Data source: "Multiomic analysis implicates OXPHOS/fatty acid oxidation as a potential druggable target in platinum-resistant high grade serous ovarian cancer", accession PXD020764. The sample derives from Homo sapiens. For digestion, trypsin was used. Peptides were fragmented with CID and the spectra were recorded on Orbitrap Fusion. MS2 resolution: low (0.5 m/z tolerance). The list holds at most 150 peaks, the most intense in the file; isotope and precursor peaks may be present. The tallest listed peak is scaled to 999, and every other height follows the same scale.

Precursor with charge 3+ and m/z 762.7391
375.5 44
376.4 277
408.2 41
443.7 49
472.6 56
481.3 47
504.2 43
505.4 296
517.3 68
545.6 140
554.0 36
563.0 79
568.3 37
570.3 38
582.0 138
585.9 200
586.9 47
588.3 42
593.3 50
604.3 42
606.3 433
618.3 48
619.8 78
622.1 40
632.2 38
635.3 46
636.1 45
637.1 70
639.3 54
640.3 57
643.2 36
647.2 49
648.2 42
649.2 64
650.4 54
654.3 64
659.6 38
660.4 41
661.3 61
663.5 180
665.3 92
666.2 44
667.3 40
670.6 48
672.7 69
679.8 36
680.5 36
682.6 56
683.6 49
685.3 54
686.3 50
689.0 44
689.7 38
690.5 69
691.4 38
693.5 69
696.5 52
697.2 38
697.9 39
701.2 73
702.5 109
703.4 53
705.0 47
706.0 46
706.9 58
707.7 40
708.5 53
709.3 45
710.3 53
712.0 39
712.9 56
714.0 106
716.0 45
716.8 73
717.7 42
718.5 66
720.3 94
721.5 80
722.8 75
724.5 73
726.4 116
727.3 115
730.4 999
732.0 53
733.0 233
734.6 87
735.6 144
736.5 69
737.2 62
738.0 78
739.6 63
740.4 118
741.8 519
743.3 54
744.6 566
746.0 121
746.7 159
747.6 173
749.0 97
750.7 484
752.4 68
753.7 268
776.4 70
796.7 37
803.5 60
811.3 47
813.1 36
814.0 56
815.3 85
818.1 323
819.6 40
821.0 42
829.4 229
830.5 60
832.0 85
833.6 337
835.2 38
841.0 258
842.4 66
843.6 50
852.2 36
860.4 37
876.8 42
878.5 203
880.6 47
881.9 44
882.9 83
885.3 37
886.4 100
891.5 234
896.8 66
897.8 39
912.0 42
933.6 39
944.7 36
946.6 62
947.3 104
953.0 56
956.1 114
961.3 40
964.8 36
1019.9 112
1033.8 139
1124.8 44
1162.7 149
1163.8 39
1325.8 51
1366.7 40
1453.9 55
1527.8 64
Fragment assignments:
- y1, 376.4
- y2, 505.4
- y3, 606.3
- y5, 833.6
- y7, 1124.8
- b5, 730.4
- b6, 829.4
- b7, 886.4
- b8, 1033.8
- b9, 1162.7
- b9(2+), 582.0
- b10, 1325.8
- b10(2+), 663.5
- b11, 1453.9
- b13(2+), 841.0
- b14(2+), 891.5
- b15(2+), 956.1
- b13-H2O(2+), 832.0
- a5, 702.5
- b6 iso1, 830.5
- b9 iso1, 1163.8
Proposed sequence: [TMT6plex]-VDQSAVGFEYQGK[Acetyl]TEK[TMT6plex] - very strong
PTMs: a TMT 6/10/11-plex tag on the N-terminus, acetylation on K13 and a TMT 6/10/11-plex tag on K16; Elemental formula: C96[13C]8H162N22[15N]2O33; Monoisotopic mass: 2285.1945 Da; Protein: Src substrate cortactin (CTTN, Q14247); Residues: 132-147; Protein's organism: Homo sapiens; Precursor neutral mass: 2285.195 Da